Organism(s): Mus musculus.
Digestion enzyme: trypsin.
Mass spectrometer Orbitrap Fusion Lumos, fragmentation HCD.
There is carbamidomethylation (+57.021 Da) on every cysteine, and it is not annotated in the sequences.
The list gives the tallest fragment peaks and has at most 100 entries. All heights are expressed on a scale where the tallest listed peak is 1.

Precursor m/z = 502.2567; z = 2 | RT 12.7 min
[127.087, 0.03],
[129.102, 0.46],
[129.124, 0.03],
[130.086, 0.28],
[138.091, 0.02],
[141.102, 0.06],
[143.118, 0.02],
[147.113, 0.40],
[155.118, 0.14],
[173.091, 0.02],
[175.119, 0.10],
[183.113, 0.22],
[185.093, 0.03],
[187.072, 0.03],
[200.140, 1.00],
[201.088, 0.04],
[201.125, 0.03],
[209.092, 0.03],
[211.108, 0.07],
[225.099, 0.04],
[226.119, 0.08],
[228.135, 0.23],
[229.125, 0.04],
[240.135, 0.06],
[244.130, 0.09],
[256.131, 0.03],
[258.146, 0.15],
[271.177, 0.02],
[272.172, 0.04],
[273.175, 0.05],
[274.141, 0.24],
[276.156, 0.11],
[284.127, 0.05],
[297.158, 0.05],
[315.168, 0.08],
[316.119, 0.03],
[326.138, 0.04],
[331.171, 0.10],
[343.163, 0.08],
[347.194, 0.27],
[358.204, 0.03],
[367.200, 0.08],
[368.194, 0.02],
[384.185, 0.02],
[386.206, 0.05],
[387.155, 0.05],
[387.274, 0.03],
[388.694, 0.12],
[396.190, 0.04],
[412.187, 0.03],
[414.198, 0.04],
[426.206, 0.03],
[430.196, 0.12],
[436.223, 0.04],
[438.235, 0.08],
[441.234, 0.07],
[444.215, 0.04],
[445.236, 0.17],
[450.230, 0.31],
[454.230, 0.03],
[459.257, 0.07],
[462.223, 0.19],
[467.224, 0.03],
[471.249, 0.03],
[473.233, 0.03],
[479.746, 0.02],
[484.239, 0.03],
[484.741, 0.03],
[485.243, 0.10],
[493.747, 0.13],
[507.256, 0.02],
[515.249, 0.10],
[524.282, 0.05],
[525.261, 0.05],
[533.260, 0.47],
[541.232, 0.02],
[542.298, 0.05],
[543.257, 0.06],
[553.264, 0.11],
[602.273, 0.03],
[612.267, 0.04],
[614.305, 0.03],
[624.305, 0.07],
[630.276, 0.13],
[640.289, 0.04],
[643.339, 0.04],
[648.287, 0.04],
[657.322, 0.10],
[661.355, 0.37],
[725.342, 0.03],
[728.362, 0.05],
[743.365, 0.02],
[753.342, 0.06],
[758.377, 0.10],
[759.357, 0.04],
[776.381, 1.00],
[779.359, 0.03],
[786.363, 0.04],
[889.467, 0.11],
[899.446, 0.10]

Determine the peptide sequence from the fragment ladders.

The precursor sits at m/z 502.2567 with charge 2+, so the neutral mass is 1002.499 Da.

y fragments, read from the C-terminus, starting with one water and one proton (19.018):
y1 147.113: +128.095 = K
y2 276.156: +129.043 = E
y3 347.194: +71.038 = A
y4 462.223: +115.029 = D
y5 533.260: +71.037 = A
y6 661.355: +128.095 = K
y7 776.381: +115.026 = D
y8 889.467: +113.086 = L/I
Subtract the last y ion from the whole peptide (MH+): 114.04 = N

b series read N-terminus first; origin at a proton (1.007):
b2 228.135: +227.128 = maybe A + R, or L/I + N, or Q + V; order not shown
b3 343.163: +115.028 = D
b5 542.298: +199.135 = maybe A + K; order not shown
b6 657.322: +115.024 = D
b7 728.362: +71.040 = A
The whole peptide (MH+ - H2O) lies 257.13 above the last b ion, matching maybe A + W, or E + K, or R + T; order not shown

Matched to NLDKADAEK, 1002.498 Da calc. Telling L from I takes more than these masses.

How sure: 0.99
Identified fragments: [(147.113, "y1"), (276.156, "y2"), (347.194, "y3"), (462.223, "y4"), (533.260, "y5"), (661.355, "y6"), (776.381, "y7"), (388.694, "y7++"), (889.467, "y8"), (445.236, "y8++"), (228.135, "b2"), (343.163, "b3"), (542.298, "b5"), (657.322, "b6"), (728.362, "b7"), (129.102, "y1-H2O"), (130.086, "y1-NH3"), (258.146, "y2-H2O"), (444.215, "y4-H2O"), (515.249, "y5-H2O"), (643.339, "y6-H2O"), (758.377, "y7-H2O"), (759.357, "y7-NH3"), (211.108, "b2-NH3"), (326.138, "b3-NH3"), (454.230, "b4-NH3"), (524.282, "b5-H2O"), (200.140, "a2"), (315.168, "a3"), (493.747, "p-NH3++"), (173.091, "int(AE-CO)"), (187.072, "int(AD)"), (201.088, "int(AE)"), (244.130, "int(DK)"), (386.206, "int(KADA)"), (387.155, "int(ADAE)"), (430.196, "int(DKAD)")]